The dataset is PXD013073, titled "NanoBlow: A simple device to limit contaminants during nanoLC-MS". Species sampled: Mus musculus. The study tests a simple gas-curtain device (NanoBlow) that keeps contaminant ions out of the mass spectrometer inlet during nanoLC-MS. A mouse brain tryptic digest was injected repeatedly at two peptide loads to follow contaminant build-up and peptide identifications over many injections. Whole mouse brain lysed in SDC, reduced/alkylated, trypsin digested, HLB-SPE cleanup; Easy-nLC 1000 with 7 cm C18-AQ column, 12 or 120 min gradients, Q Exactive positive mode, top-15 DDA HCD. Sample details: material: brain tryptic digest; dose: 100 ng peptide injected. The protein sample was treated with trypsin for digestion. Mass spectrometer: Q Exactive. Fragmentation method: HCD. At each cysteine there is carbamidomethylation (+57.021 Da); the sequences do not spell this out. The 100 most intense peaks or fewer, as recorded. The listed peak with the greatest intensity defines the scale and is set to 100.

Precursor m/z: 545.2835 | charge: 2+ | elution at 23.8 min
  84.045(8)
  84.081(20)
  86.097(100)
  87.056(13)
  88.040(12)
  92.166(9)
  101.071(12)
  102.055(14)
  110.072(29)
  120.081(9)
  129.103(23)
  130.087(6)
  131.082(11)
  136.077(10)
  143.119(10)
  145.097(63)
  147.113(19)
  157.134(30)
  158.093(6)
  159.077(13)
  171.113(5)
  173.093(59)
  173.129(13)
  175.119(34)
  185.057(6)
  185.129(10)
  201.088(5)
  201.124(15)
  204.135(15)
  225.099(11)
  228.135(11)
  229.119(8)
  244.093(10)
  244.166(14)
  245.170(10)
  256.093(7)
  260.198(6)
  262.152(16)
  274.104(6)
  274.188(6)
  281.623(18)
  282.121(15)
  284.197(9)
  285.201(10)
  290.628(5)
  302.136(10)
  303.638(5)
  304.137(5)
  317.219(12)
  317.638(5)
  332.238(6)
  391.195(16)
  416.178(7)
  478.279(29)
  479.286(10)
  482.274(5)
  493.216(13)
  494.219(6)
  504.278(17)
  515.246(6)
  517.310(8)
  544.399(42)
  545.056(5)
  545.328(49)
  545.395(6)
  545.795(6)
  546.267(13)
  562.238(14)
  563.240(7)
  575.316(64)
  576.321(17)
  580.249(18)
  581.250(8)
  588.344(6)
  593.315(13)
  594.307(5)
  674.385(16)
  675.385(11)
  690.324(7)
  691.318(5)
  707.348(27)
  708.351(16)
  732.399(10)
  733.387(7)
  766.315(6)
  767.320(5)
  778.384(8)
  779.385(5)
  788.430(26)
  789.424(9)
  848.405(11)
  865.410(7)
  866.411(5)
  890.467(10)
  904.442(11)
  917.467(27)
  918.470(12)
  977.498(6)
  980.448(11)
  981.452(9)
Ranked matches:
1. TAENVAIESR | very strong, 99%
Mods: none
Monoisotopic mass: 1088.5462 Da
Precursor mass error: +5.7 ppm
Share of listed intensity explained: 37%
Bonds covered: 8 of 9
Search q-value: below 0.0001
Protein: SH3 and multiple ankyrin repeat domains protein 2 (Shank2, Q80Z38)
Fragment annotation: 86.10 = immonium L/I | 575.32 = y5 | 145.10 = a2 | 173.09 = b2 | 175.12 = y1 | 917.47 = y8 | 788.43 = y7 | 504.28 = y4 | 576.32 = y5 13C | 674.39 = y6 | 391.20 = y3 | 262.15 = y2 | 102.06 = immonium E | 87.06 = immonium N | 918.47 = y8 13C | 302.14 = b3 | 284.20 = internal-VAI | 84.05 = immonium E-H2O | 416.18 = b4 | 515.25 = b5 | 158.09 = y1-NH3
Likely co-fragmented peptide: LSGTGSAGATIR, 2+, precursor 545.80. Ions: 201.12 = b2 | 517.31 = y5 | 588.34 = y6 | 675.39 = y7 | 732.40 = y8 | 890.47 = y10 | 977.50 = y11